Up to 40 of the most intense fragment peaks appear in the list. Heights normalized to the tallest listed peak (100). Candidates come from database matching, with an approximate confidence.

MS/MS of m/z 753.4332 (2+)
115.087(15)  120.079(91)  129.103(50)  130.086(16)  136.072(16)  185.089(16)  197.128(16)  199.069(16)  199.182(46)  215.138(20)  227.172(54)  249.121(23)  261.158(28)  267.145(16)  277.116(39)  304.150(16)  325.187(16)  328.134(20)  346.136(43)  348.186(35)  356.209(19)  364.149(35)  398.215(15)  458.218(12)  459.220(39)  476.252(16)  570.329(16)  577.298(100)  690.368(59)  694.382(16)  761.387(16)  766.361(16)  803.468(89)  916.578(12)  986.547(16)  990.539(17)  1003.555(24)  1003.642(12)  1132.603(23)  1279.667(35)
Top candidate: ILFESLLLTQGGSK (confident)
Mods: none
Calculated monoisotopic mass: 1504.8501 Da
Explained intensity: 76%
Species: Oryctolagus cuniculus
Peak labels:
| m/z | ion |
|---|---|
| 348.186 | y4 |
| 476.252 | y5 |
| 577.298 | y6 |
| 690.368 | y7 |
| 803.468 | y8 |
| 1003.555 | y10 |
| 1132.603 | y11 |
| 1279.667 | y12 |
| 227.172 | b2 |
| 129.103 | y1-H2O |
| 130.086 | y1-NH3 |
| 459.220 | y5-NH3 |
| 986.547 | y10-NH3 |
| 199.182 | a2 |
| 197.128 | internal LT-H2O |
| 215.138 | internal LT |
| 249.121 | internal FE-CO |
| 261.158 | internal LF |
| 277.116 | internal FE |
| 346.136 | internal FES-H2O |
| 364.149 | internal FES |
| 120.079 | immonium F |

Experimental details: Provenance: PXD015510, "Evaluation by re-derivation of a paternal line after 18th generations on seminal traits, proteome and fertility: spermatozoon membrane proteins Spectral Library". The sample material stems from Oryctolagus cuniculus cuniculus. Recorded for this sample: strain: paternal line R; material: spermatozoa. Proteolytic enzyme: trypsin. Acquired on TripleTOF 5600.